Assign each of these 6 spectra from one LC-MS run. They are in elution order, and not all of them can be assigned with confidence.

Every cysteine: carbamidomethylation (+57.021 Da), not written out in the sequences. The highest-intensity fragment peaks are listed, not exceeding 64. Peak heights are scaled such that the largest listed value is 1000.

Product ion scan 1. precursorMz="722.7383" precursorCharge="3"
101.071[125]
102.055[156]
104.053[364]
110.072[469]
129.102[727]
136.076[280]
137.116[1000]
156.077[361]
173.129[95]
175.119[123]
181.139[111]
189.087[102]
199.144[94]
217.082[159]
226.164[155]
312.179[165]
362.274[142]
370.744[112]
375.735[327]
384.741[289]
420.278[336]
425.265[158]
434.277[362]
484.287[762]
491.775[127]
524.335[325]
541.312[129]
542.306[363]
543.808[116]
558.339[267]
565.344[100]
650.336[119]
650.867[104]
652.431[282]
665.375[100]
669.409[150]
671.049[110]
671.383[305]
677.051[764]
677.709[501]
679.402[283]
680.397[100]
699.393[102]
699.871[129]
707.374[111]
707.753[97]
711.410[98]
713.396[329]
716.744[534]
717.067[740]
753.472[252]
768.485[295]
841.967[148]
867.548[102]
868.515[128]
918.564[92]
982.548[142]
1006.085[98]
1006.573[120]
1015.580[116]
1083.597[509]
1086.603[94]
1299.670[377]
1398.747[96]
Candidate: RIVDGKVVSETNDTKVLRH - 0.99
Peak annotations:
101.071[125] ?
102.055[156] imm. E
104.053[364] ?
110.072[469] imm. H
129.102[727] ?
136.076[280] ?
137.116[1000] ?
156.077[361] y1
173.129[95] ?
175.119[123] ?
181.139[111] ?
189.087[102] int SE-CO
199.144[94] int VV
217.082[159] int SE
226.164[155] ?
312.179[165] y2
362.274[142] ?
370.744[112] ?
375.735[327] b7-H2O²⁺
384.741[289] b7²⁺
420.278[336] ?
425.265[158] y3
434.277[362] b8²⁺
484.287[762] b4
491.775[127] y8²⁺
524.335[325] y4
541.312[129] b5
542.306[363] b10²⁺
543.808[116] ?
558.339[267] ?
565.344[100] ?
650.336[119] y11²⁺
650.867[104] ?
652.431[282] y5
665.375[100] ?
669.409[150] b6
671.049[110] ?
671.383[305] ?
677.051[764] ?
677.709[501] ?
679.402[283] ?
680.397[100] ?
699.393[102] ?
699.871[129] y12²⁺
707.374[111] b13²⁺
707.753[97] ?
711.410[98] ?
713.396[329] ?
716.744[534] parent-H2O³⁺
717.067[740] parent-NH3³⁺
753.472[252] y6
768.485[295] b7
841.967[148] y15²⁺
867.548[102] b8
868.515[128] y7
918.564[92] ?
982.548[142] y8
1006.085[98] b18²⁺
1006.573[120] ?
1015.580[116] ?
1083.597[509] b10
1086.603[94] ?
1299.670[377] y11
1398.747[96] y12

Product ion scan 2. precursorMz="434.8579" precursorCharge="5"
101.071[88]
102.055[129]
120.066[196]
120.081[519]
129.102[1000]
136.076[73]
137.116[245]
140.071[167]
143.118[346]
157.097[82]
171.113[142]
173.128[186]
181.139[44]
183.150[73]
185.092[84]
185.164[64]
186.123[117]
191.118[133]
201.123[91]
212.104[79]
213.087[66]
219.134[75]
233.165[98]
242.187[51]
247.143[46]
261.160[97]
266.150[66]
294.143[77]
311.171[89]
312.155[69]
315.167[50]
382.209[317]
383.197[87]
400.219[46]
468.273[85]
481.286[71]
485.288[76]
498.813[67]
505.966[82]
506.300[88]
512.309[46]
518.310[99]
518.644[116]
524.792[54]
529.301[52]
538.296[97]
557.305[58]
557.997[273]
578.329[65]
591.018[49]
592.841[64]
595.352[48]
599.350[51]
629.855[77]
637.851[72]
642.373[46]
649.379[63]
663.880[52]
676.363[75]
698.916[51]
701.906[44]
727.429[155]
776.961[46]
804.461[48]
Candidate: QTVAVGVIKNVEKKSGGAGKVT - 0.90
Peak annotations:
101.071[88] a1
102.055[129] y1-H2O
120.066[196] y1
120.081[519] ?
129.102[1000] ?
136.076[73] ?
137.116[245] ?
140.071[167] ?
143.118[346] ?
157.097[82] ?
171.113[142] ?
173.128[186] ?
181.139[44] ?
183.150[73] ?
185.092[84] ?
185.164[64] ?
186.123[117] ?
191.118[133] ?
201.123[91] y2-H2O
212.104[79] b2-H2O
213.087[66] b2-NH3
219.134[75] y2
233.165[98] ?
242.187[51] ?
247.143[46] ?
261.160[97] ?
266.150[66] ?
294.143[77] ?
311.171[89] b3-H2O
312.155[69] b3-NH3
315.167[50] ?
382.209[317] b4-H2O
383.197[87] b4-NH3
400.219[46] b4
468.273[85] y14³⁺
481.286[71] ?
485.288[76] ?
498.813[67] ?
505.966[82] y15³⁺
506.300[88] y15³⁺+i
512.309[46] ?
518.310[99] ?
518.644[116] ?
524.792[54] ?
529.301[52] ?
538.296[97] b6-H2O
557.305[58] ?
557.997[273] y17³⁺
578.329[65] ?
591.018[49] y18³⁺
592.841[64] ?
595.352[48] ?
599.350[51] ?
629.855[77] ?
637.851[72] y13²⁺
642.373[46] ?
649.379[63] ?
663.880[52] ?
676.363[75] y8
698.916[51] ?
701.906[44] y14²⁺
727.429[155] ?
776.961[46] ?
804.461[48] y9

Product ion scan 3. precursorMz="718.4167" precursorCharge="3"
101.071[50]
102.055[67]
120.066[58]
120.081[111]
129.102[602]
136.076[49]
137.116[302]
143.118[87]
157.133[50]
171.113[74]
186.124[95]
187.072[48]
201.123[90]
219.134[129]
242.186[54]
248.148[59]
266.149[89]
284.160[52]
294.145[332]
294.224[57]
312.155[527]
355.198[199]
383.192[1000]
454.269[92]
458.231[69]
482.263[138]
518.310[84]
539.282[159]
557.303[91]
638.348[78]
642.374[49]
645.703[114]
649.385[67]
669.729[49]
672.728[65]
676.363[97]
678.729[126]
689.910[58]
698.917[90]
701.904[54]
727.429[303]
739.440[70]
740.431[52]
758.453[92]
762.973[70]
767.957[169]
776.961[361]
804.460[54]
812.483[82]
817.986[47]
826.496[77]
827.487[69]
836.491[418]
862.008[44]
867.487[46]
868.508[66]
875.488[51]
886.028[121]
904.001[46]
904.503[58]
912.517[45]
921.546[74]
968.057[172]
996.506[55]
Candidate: [Gln->pyro-Glu]-QTVAVGVIKNVEKKSGGAGKVT - 0.99
Peak annotations:
101.071[50] imm. Q
102.055[67] y1-H2O
120.066[58] y1
120.081[111] ?
129.102[602] ?
136.076[49] ?
137.116[302] ?
143.118[87] int VA-CO
157.133[50] ?
171.113[74] int VA
186.124[95] int GK
187.072[48] ?
201.123[90] y2-H2O
219.134[129] y2
242.186[54] int IK
248.148[59] ?
266.149[89] ?
284.160[52] a3
294.145[332] b3-H2O
294.224[57] ?
312.155[527] b3
355.198[199] a4
383.192[1000] b4
454.269[92] a5
458.231[69] ?
482.263[138] b5
518.310[84] ?
539.282[159] b6
557.303[91] ?
638.348[78] b7
642.374[49] ?
645.703[114] ?
649.385[67] ?
669.729[49] ?
672.728[65] ?
676.363[97] y8
678.729[126] ?
689.910[58] ?
698.917[90] ?
701.904[54] y14²⁺
727.429[303] ?
739.440[70] b14²⁺
740.431[52] ?
758.453[92] y15²⁺
762.973[70] ?
767.957[169] ?
776.961[361] ?
804.460[54] y9
812.483[82] ?
817.986[47] ?
826.496[77] ?
827.487[69] y17-H2O²⁺
836.491[418] y17²⁺
862.008[44] ?
867.487[46] ?
868.508[66] ?
875.488[51] b18²⁺
886.028[121] y18²⁺
904.001[46] b19²⁺
904.503[58] b19²⁺+i
912.517[45] ?
921.546[74] y19²⁺
968.057[172] b20²⁺
996.506[55] ?

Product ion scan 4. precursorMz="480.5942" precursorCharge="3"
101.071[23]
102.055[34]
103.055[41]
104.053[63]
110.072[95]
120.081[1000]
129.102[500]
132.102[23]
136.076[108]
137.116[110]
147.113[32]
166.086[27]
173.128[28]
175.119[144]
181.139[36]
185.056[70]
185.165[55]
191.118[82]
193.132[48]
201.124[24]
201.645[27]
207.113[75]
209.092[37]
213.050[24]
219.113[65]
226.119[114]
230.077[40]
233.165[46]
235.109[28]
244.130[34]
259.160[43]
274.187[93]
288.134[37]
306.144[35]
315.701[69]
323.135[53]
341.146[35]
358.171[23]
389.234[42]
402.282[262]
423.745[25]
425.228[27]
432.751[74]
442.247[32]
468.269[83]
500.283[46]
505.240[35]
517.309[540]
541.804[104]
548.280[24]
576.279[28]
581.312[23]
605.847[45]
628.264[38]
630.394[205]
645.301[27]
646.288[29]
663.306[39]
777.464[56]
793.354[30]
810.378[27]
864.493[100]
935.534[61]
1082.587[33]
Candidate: NN[Deamidated]KFASFIDKVR - 0.50 or N[Deamidated]NKFASFIDKVR - 0.45
Peak annotations for the first candidate:
101.071[23] ?
102.055[34] ?
103.055[41] ?
104.053[63] ?
110.072[95] ?
120.081[1000] imm. F
129.102[500] ?
132.102[23] ?
136.076[108] ?
137.116[110] ?
147.113[32] ?
166.086[27] ?
173.128[28] ?
175.119[144] y1
181.139[36] ?
185.056[70] ?
185.165[55] ?
191.118[82] int FA-CO
193.132[48] y3-NH3²⁺
201.124[24] ?
201.645[27] y3²⁺
207.113[75] int SF-CO
209.092[37] ?
213.050[24] b2-NH3
219.113[65] int FA
226.119[114] ?
230.077[40] b2
233.165[46] ?
235.109[28] int SF
244.130[34] int N[Deamidated]K
259.160[43] y4²⁺
274.187[93] y2
288.134[37] int FAS-H2O
306.144[35] int FAS
315.701[69] y5²⁺
323.135[53] ?
341.146[35] b3-NH3
358.171[23] b3
389.234[42] y6²⁺
402.282[262] y3
423.745[25] y7-H2O²⁺
425.228[27] ?
432.751[74] y7²⁺
442.247[32] ?
468.269[83] y8²⁺
500.283[46] y4-NH3
505.240[35] b4
517.309[540] y4
541.804[104] y9²⁺
548.280[24] a5
576.279[28] b5
581.312[23] ?
605.847[45] y10²⁺
628.264[38] ?
630.394[205] y5
645.301[27] b6-H2O
646.288[29] b6-NH3
663.306[39] b6
777.464[56] y6
793.354[30] b7-NH3
810.378[27] b7
864.493[100] y7
935.534[61] y8
1082.587[33] ?

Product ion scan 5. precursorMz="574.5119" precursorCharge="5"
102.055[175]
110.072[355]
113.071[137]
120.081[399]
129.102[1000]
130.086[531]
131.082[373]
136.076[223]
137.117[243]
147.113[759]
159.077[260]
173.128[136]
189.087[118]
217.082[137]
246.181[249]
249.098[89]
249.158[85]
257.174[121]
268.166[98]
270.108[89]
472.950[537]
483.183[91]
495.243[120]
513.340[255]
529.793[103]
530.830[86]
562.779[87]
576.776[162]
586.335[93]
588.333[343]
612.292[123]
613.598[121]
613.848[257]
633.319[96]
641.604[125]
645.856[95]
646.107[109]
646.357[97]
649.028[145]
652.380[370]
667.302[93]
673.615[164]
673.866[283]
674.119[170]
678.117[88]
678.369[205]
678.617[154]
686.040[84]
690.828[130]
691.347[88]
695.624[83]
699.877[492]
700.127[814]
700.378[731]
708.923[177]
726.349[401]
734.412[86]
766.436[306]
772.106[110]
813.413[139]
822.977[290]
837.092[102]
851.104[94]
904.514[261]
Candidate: ASEEHLKQHYIDLKDRPFFPGLVK with an M+1 precursor - 0.90
Peak annotations:
102.055[175] imm. E
110.072[355] imm. H
113.071[137] ?
120.081[399] imm. F
129.102[1000] y1-H2O
130.086[531] y1-NH3
131.082[373] a2
136.076[223] imm. Y
137.117[243] ?
147.113[759] y1
159.077[260] b2
173.128[136] ?
189.087[118] int SE-CO
217.082[137] int SE
246.181[249] y2
249.098[89] ?
249.158[85] ?
257.174[121] y5²⁺
268.166[98] int PGL
270.108[89] b3-H2O
472.950[537] y12³⁺
483.183[91] int SEEH
495.243[120] ?
513.340[255] y5
529.793[103] ?
530.830[86] ?
562.779[87] ?
576.776[162] ?
586.335[93] ?
588.333[343] y10²⁺
612.292[123] b10²⁺
613.598[121] ?
613.848[257] ?
633.319[96] ?
641.604[125] ?
645.856[95] ?
646.107[109] ?
646.357[97] ?
649.028[145] y16³⁺
652.380[370] y11²⁺
667.302[93] b6
673.615[164] ?
673.866[283] ?
674.119[170] ?
678.117[88] ?
678.369[205] ?
678.617[154] ?
686.040[84] ?
690.828[130] ?
691.347[88] ?
695.624[83] ?
699.877[492] ?
700.127[814] ?
700.378[731] ?
708.923[177] y12²⁺
726.349[401] b12²⁺
734.412[86] y18³⁺
766.436[306] y13²⁺
772.106[110] y19³⁺
813.413[139] ?
822.977[290] y14²⁺
837.092[102] b21³⁺
851.104[94] ?
904.514[261] ?

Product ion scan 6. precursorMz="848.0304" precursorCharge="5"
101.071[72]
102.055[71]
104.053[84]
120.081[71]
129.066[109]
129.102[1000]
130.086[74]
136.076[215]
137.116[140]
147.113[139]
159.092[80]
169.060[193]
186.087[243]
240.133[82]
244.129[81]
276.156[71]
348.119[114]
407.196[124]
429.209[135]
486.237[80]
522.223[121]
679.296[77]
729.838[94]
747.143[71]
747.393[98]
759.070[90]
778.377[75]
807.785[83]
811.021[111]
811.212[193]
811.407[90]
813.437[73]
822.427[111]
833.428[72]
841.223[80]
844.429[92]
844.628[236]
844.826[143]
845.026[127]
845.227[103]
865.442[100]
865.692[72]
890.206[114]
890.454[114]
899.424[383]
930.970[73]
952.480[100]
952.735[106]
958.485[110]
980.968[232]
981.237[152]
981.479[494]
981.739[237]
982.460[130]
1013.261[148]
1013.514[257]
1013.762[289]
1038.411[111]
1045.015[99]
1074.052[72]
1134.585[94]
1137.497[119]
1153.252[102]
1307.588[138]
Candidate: GQKDSYVGDEAQSKRGILTLKYPIEHGIITNWDDMEK with an M+1 precursor - 0.90
Peak annotations:
101.071[72] imm. Q
102.055[71] imm. E
104.053[84] imm. M
120.081[71] ?
129.066[109] ?
129.102[1000] y1-H2O
130.086[74] y1-NH3
136.076[215] imm. Y
137.116[140] ?
147.113[139] y1
159.092[80] imm. W
169.060[193] b2-NH3
186.087[243] b2
240.133[82] ?
244.129[81] ?
276.156[71] y2
348.119[114] ?
407.196[124] y3
429.209[135] b4
486.237[80] ?
522.223[121] y4
679.296[77] b6
729.838[94] y12²⁺
747.143[71] ?
747.393[98] ?
759.070[90] b21³⁺
778.377[75] b7
807.785[83] ?
811.021[111] ?
811.212[193] ?
811.407[90] ?
813.437[73] b22³⁺
822.427[111] ?
833.428[72] ?
841.223[80] ?
844.429[92] parent-NH3⁵⁺
844.628[236] parent-NH3⁵⁺+i
844.826[143] parent-NH3⁵⁺+2i
845.026[127] parent-NH3⁵⁺+3i
845.227[103] ?
865.442[100] ?
865.692[72] ?
890.206[114] ?
890.454[114] ?
899.424[383] y15²⁺
930.970[73] ?
952.480[100] ?
952.735[106] ?
958.485[110] b18-NH3²⁺
980.968[232] y16²⁺
981.237[152] ?
981.479[494] y16²⁺+i
981.739[237] ?
982.460[130] ?
1013.261[148] ?
1013.514[257] ?
1013.762[289] ?
1038.411[111] y8
1045.015[99] y17²⁺
1074.052[72] b20²⁺
1134.585[94] ?
1137.497[119] ?
1153.252[102] y30³⁺
1307.588[138] ?

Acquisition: The sample was prepared from Homo sapiens. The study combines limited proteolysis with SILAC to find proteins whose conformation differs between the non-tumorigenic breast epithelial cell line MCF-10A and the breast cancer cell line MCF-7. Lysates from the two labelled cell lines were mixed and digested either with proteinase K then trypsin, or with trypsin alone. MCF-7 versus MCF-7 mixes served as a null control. Sample details: strain: MCF-7; material: cell lysate; method: SILAC, Q Exactive; silac pair: MCF-7 vs MCF-7 control. Precursors were fragmented using HCD.